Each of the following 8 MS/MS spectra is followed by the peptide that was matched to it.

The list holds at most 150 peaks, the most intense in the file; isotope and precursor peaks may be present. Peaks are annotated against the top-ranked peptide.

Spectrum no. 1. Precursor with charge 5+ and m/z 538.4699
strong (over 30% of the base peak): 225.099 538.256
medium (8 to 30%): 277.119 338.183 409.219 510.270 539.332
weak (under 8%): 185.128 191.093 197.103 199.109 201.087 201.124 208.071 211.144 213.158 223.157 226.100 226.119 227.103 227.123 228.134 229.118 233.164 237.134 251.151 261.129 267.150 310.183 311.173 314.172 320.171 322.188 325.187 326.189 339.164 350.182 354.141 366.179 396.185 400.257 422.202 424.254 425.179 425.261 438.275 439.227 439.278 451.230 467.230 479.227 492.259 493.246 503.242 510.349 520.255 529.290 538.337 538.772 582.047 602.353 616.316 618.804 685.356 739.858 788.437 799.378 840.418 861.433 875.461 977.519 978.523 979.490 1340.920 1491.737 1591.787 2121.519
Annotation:
685.356 → y5
229.118 → b2 +DI
366.179 → b3 +H
503.242 → b4 +H
739.858 → b12^2
1591.787 → b13 +I
201.124 → a2
338.183 → a3
Candidate sequences:
  DIHHVSEFDRLEIQHFFEVYK (prob. 90%)
Bonds covered: 6 of 20
Protein match: Inorganic pyrophosphatase (ppa, A0ABY3Z654)
Observed mass: 2687.313 Da

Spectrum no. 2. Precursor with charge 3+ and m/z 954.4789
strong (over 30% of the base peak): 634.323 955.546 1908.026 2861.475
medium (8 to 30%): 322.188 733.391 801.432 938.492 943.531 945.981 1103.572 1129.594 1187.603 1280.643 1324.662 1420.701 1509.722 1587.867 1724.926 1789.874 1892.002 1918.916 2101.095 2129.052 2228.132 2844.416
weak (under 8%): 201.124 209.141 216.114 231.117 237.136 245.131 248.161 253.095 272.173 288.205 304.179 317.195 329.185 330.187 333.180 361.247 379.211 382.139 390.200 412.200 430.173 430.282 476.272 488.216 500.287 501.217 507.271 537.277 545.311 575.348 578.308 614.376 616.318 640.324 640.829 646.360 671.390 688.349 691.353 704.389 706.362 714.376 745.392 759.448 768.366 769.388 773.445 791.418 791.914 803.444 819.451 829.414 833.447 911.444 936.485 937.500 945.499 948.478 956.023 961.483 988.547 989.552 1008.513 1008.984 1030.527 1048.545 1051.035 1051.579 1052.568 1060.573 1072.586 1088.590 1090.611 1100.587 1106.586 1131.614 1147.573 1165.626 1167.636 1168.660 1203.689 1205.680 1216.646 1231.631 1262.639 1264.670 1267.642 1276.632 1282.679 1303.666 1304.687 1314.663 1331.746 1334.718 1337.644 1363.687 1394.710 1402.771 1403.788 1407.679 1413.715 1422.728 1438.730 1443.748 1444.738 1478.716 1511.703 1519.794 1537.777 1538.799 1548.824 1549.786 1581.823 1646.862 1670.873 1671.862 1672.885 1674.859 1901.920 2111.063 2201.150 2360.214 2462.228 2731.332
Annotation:
333.180 → y3 +GEK
390.200 → y4 +G
537.277 → y5 +F
634.323 → y6 +P
733.391 → y7 +V
943.531 → y9 +PI
1072.586 → y10 +E
1187.603 → y11 +D
1324.662 → y12 +H
1581.823 → y15 +GTV
500.287 → b4
688.349 → b6 +GM
801.432 → b7 +I
938.492 → b8 +H
1051.579 → b9 +I
1165.626 → b10 +N
1280.643 → b11 +D
1438.730 → b13 +GT
1537.777 → b14 +V
769.388 → b14^2
1674.859 → b15 +H
1789.874 → b16 +D
1918.916 → b17 +E
2129.052 → b19 +PI
2228.132 → b20 +V
616.318 → y6-H2O
1262.639 → b11-H2O
1420.701 → b13-H2O
1519.794 → b14-H2O
829.414 → b15-NH3^2
1901.920 → b17-NH3
2111.063 → b19-H2O
1646.862 → a15
948.478 → precursor-H2O^3
201.124 → int. TV
209.141 → int. VH-CO
237.136 → int. VH
245.131 → int. MI
253.095 → int. HD
382.139 → int. HDE
488.216 → int. PFGGE
Candidate sequences:
  RIETGMIHINDGTVHDEPIVPFGGEK (prob. 99%)
Bonds covered: 17 of 25
Protein match: Aldehyde dehydrogenase YfmT (yfmT, A0ABY3Z0V0)
Observed mass: 2860.415 Da

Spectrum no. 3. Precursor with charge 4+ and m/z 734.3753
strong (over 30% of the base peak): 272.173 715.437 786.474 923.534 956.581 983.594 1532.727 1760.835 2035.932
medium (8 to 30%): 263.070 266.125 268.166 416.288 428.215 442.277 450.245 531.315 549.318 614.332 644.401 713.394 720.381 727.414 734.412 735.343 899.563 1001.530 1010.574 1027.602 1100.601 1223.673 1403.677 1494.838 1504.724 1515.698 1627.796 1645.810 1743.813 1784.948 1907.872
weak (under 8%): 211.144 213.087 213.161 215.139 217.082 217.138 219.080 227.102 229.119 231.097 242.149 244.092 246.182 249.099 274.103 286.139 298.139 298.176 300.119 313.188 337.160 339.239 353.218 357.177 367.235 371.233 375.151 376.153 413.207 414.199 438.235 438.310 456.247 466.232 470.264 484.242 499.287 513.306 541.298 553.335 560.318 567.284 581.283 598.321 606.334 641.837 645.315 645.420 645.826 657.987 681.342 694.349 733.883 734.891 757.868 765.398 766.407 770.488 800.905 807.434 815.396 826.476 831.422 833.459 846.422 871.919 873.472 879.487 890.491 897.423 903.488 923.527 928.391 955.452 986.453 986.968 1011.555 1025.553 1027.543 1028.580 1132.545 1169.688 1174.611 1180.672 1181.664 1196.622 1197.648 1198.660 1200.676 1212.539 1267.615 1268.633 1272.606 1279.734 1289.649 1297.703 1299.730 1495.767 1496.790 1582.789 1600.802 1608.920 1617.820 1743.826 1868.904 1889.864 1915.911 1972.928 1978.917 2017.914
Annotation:
246.182 → y2 +VK
416.288 → y4 +GI
531.315 → y5 +D
644.401 → y6 +I
715.437 → y7 +A
786.474 → y8 +A
899.563 → y9 +L
956.581 → y10 +G
1027.602 → y11 +A
766.407 → y15^2
266.125 → b2 +HQ
337.160 → b3 +A
450.245 → b4 +I
549.318 → b5 +V
606.334 → b6 +G
720.381 → b7 +N
833.459 → b8 +I
890.491 → b9 +G
1027.543 → b10 +H
1174.611 → b11 +F
1289.649 → b12 +D
645.315 → b12^2
1403.677 → b13 +N
1532.727 → b14 +E
1645.810 → b15 +I
1760.835 → b16 +D
1907.872 → b17 +M[Oxidation]
1978.917 → b18 +A
2035.932 → b19 +G
513.306 → y5-H2O
734.412 → y15-CH4SO^2
1743.826 → y17-NH3
249.099 → b2-NH3
873.472 → b9-NH3
1272.606 → b12-NH3
1515.698 → b14-NH3
757.868 → b14-H2O^2
1627.796 → b15-H2O
1743.813 → b16-NH3
871.919 → b16-H2O^2
1889.864 → b17-H2O
2017.914 → b19-H2O
1504.724 → a14
1617.820 → a15
213.161 → int. IV
219.080 → int. M[Oxidation]A
229.119 → int. ID
242.149 → int. AGL
244.092 → int. NE
263.070 → int. DM[Oxidation]
286.139 → int. IDG
313.188 → int. QAI
357.177 → int. NEI
376.153 → int. IDM[Oxidation]
Candidate sequences:
  HQAIVGNIGHFDNEIDM[Oxidation]AGLAAIDGIVK (prob. 99%)
Bonds covered: 24 of 27
Protein match: Adenosylhomocysteinase (ahcY, A0ABY3Z5Q4)
Observed mass: 2933.472 Da

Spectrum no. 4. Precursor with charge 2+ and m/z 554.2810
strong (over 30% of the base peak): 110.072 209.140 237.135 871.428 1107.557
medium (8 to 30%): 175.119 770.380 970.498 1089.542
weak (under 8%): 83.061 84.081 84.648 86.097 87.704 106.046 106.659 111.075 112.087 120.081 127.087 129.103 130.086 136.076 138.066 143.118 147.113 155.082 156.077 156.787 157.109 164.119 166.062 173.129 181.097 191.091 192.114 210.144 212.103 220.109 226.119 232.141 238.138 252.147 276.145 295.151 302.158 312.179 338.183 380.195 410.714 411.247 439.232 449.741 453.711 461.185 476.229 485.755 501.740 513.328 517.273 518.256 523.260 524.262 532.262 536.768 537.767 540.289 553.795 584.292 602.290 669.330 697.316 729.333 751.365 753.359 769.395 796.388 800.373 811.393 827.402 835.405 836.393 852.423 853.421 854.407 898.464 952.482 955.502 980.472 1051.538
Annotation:
175.119 → y1 +R
312.179 → y2 +H
411.247 → y3 +V
540.289 → y4 +E
669.330 → y5 +E
770.380 → y6 +T
871.428 → y7 +T
970.498 → y8 +V
485.755 → y8^2
237.135 → b2 +HV
338.183 → b3 +T
439.232 → b4 +T
697.316 → b6 +EE
796.388 → b7 +V
157.109 → y1-H2O
295.151 → y2-NH3
523.260 → y4-NH3
753.359 → y6-NH3
853.421 → y7-H2O
854.407 → y7-NH3
952.482 → y8-H2O
209.140 → a2
1107.557 → precursor
461.185 → int. TTEE
110.072 → immonium H
112.087 → immonium R-NH3
111.075 → immonium H isotope
210.144 → a2 isotope
238.138 → b2 isotope
Candidate sequences:
  HVTTEEVHR (prob. 99%)
Bonds covered: 8 of 8
Protein match: PRC-barrel domain protein (SRIMR7_11620, A0ABY3YY85)
Observed mass: 1106.547 Da

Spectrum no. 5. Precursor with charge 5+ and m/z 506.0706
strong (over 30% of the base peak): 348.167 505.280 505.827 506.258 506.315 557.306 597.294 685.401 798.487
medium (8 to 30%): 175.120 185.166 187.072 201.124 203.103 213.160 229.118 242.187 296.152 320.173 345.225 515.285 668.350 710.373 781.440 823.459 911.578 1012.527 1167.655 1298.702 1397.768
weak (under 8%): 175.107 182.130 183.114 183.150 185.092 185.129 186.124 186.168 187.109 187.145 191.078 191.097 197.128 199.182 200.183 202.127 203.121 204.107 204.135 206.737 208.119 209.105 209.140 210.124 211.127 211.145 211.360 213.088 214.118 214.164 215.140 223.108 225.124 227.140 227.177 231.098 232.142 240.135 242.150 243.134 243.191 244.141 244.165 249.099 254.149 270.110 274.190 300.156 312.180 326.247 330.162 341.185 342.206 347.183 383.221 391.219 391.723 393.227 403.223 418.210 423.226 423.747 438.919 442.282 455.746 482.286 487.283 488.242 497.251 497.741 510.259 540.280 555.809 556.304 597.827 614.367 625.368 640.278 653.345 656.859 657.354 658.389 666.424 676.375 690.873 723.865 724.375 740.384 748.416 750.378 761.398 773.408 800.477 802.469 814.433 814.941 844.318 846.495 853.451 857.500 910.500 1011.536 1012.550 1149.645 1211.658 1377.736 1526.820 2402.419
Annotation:
175.120 → y1 +R
312.180 → y2 +H
225.124 → y3^2 +H
254.149 → y6^3 +TPL
1167.655 → y10
1298.702 → y11 +M
1397.768 → y12 +V
1526.820 → y13 +E
814.433 → y14^2 +T
515.285 → b5
1149.645 → y10-H2O
690.873 → y12-NH3^2
182.130 → b2-H2O
183.114 → b2-NH3
814.941 → y14^2 isotope
Candidate sequences:
  KAESVVDGLTEVMPGRPTPLHHR (prob. 90%)
Bonds covered: 10 of 22
Protein match: Ferritin-like domain-containing protein (SRIMR7_27815, A0ABY3Z868)
Observed mass: 2525.317 Da

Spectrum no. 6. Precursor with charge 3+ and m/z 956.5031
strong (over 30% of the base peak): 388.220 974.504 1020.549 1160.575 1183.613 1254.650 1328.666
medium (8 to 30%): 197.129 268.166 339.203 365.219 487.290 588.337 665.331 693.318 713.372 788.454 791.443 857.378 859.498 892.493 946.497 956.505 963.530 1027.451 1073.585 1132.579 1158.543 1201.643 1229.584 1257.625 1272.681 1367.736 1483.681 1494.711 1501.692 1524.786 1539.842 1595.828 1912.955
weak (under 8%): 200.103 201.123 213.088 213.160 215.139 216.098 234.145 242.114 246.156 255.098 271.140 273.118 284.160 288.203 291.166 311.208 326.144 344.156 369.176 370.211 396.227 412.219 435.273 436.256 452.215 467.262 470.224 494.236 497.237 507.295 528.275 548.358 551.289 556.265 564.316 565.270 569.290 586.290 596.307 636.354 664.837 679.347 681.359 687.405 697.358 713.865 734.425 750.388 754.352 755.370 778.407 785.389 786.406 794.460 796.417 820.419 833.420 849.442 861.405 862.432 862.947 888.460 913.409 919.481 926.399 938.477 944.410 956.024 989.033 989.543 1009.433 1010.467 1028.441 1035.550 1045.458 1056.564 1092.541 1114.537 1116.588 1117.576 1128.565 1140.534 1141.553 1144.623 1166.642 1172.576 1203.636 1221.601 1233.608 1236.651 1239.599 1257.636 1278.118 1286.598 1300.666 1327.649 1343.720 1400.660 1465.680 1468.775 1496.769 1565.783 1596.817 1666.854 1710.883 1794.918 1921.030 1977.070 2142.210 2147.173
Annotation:
234.145 → y2 +SK
291.166 → y3 +G
388.220 → y4 +P
487.290 → y5 +V
588.337 → y6 +T
687.405 → y7 +V
788.454 → y8 +T
1073.585 → y11 +VDA
1144.623 → y12 +A
1201.643 → y13 +G
1272.681 → y14 +A
1343.720 → y15 +A
1539.842 → y17 +PV
556.265 → b5
693.318 → b6 +H
861.405 → b8 +PA
974.504 → b9 +L
1160.575 → b10 +W
1257.625 → b11 +P
1328.666 → b12 +A
664.837 → b12^2
1524.786 → b14 +PV
1595.828 → b15 +A
1666.854 → b16 +A
1794.918 → b18 +GA
370.211 → y4-H2O
1056.564 → y11-NH3
255.098 → b2-H2O
665.331 → a6
833.420 → a8
946.497 → a9
1132.579 → a10
1300.666 → a12
956.505 → precursor^3
197.129 → int. PV
200.103 → int. AAG
201.123 → int. TV
242.114 → int. PGS
268.166 → int. APV
271.140 → int. AAGA
284.160 → int. SPV
339.203 → int. APVA
365.219 → int. PAPV
396.227 → int. PVAAG
436.256 → int. PAPVA
467.262 → int. PVAAGA
507.295 → int. PAPVAA
636.354 → int. PALWPA
Candidate sequences:
  [Acetyl]-TESPVHPALWPAPVAAGAVDATVTVPGSK (prob. 99%)
Bonds covered: 19 of 28
Protein match: 3-phosphoshikimate 1-carboxyvinyltransferase (aroA1, A0ABY3Z0P3)
Observed mass: 2866.487 Da

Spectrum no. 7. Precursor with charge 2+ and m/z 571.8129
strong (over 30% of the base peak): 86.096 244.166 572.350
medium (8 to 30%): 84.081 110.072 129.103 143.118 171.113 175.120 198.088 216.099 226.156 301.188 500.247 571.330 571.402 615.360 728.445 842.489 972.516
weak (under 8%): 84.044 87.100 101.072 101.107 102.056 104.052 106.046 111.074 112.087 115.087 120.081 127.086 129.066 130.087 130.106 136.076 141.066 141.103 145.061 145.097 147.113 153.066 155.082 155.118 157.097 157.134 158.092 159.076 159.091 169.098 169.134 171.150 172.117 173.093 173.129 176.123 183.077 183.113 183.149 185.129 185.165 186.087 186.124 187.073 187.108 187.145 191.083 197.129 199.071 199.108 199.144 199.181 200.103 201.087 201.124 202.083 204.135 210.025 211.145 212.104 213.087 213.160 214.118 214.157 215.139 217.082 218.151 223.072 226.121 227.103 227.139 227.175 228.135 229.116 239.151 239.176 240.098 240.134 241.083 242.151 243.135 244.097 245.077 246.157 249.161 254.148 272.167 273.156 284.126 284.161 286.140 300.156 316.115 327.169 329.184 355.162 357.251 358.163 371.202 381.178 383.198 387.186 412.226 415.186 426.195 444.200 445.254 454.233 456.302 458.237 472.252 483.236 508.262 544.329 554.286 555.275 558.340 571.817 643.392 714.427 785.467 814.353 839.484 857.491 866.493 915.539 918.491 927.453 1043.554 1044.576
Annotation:
175.120 → y1 +R
246.157 → y2 +A
445.254 → y4 +AQ
558.340 → y5 +I
615.360 → y6 +G
728.445 → y7 +L
857.491 → y8 +E
972.516 → y9 +D
1043.554 → y10 +A
171.113 → b2 +VA
286.140 → b3 +D
415.186 → b4 +E
158.092 → y1-NH3
839.484 → y8-H2O
143.118 → a2
387.186 → a4
571.817 → precursor^2
242.151 → int. GIA
300.156 → int. ELG
316.115 → int. ADE
358.163 → int. DEL
84.044 → immonium E-H2O
86.096 → immonium L/I
101.072 → immonium Q
102.056 → immonium E
112.087 → immonium R-NH3
87.100 → immonium L/I isotope
172.117 → b2 isotope
176.123 → y1 isotope
Candidate sequences:
  VADELGIAQAR (prob. 99%)
Bonds covered: 9 of 10
Protein match: [Butirosin acyl-carrier protein]--L-glutamate ligase (btrJ, A0ABY3Z3J5)
Observed mass: 1141.611 Da

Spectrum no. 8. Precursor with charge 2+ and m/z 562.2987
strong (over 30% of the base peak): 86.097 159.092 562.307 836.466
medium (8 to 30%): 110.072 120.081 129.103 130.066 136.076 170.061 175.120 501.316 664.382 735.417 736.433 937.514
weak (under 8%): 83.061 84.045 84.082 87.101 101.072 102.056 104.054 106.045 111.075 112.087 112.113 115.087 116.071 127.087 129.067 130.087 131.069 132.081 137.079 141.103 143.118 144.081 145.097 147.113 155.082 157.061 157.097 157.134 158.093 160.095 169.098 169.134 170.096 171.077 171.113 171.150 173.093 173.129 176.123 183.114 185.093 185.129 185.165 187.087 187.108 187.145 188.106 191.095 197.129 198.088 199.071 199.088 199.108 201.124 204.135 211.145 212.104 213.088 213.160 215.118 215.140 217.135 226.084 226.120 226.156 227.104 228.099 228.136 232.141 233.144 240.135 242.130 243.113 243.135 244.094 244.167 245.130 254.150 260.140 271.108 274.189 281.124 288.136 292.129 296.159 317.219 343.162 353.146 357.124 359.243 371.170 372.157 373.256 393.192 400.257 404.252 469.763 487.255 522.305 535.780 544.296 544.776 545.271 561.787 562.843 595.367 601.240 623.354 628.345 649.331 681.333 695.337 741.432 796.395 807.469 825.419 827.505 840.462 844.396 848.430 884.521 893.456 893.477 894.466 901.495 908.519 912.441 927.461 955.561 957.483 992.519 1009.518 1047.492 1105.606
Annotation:
175.120 → y1 +R
274.189 → y2 +V
373.256 → y3 +V
501.316 → y4 +Q
664.382 → y5 +Y
735.417 → y6 +A
836.466 → y7 +T
937.514 → y8 +T
288.136 → b2 +WT
158.093 → y1-NH3
371.170 → b3-H2O
260.140 → a2
84.045 → immonium Q-NH3
101.072 → immonium Q
112.087 → immonium R-NH3
136.076 → immonium Y
159.092 → immonium W
137.079 → immonium Y isotope
160.095 → immonium W isotope
176.123 → y1 isotope
Candidate sequences:
  WTTAYQVVR (prob. 99%)
Bonds covered: 8 of 8
Protein match: Dibenzothiophene desulfurization enzyme C (soxC2, A0ABY3YX01)
Observed mass: 1122.583 Da

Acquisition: Sample species: Streptomyces rimosus subsp. rimosus. Proteins were proteolysed with trypsin. MS used: Q Exactive HF. The peak lists were processed by MaxQuant, which moves fragments of known charge to their 1+ m/z.